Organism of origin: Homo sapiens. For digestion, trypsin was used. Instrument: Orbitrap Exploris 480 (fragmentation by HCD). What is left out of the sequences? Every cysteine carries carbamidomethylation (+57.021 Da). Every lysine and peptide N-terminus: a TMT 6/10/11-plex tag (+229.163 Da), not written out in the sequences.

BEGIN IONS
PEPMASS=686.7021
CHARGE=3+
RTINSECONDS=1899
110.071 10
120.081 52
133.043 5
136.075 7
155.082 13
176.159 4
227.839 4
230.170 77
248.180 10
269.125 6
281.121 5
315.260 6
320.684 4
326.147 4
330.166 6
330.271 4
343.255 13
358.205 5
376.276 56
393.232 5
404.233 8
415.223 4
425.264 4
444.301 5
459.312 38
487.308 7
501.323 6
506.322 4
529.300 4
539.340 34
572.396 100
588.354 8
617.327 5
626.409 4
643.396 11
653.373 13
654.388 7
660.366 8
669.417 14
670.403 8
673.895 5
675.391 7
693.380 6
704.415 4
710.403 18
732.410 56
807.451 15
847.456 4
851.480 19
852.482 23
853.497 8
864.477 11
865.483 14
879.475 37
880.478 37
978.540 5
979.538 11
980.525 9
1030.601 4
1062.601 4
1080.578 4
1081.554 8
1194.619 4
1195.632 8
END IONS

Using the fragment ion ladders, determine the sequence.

In neutral form, the 3+ precursor at m/z 686.7021 has a mass of 2057.084 Da.

Reading from the C-terminal end, the y series starts at water plus a proton (19.018):
y1 376.276: +357.258 = K(+229.16)
y2 539.340: +163.064 = Y
y4 710.403: +171.063 = a gap (could be G + N, in either order)
y5 807.451: +97.048 = P
y6 864.477: +57.026 = G
Subtract the last y ion from the whole peptide (MH+): 1193.61 = a stretch that the mass alone does not identify

b-ion series, N-terminus onward, starting at 1.007 (a proton):
b1 343.255: +342.248 = L/I with the terminal +229.16
b2 444.301: +101.046 = T
b3 501.323: +57.022 = G
b4 588.354: +87.031 = S
b5 675.391: +87.037 = S
b6 732.410: +57.019 = G
b7 879.475: +147.065 = F
b8 978.540: +99.065 = V
b10 1194.619: +216.079 = a gap (could be D + T, or E + S, in either order)

What the steps support is LTGSSGFV[216.079]GP[171.063]YK; they leave the rest open. L is written for L/I.

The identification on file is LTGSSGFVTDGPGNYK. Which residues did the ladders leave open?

TD accounts for the 216.079 gap (calc. 216.075).
GN accounts for the 171.063 gap (calc. 171.064).
Whole peptide: calculated 2057.084 Da, measured 2057.084.

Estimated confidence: 99%
Peak annotations: 120.081 immonium F, 136.075 immonium Y, 155.082 internal GP, 230.170 cleaved tag, 269.125 internal PGN, 315.260 a1, 326.147 internal GPGN, 343.255 b1, 376.276 y1, 404.233 y5^2, 444.301 b2, 501.323 b3, 539.340 y2, 588.354 b4, 675.391 b5, 693.380 y4-17, 704.415 a6, 710.403 y4, 732.410 b6, 807.451 y5, 847.456 y6-17, 851.480 a7, 864.477 y6, 879.475 b7, 880.478 b7 13C, 978.540 b8, 1194.619 b10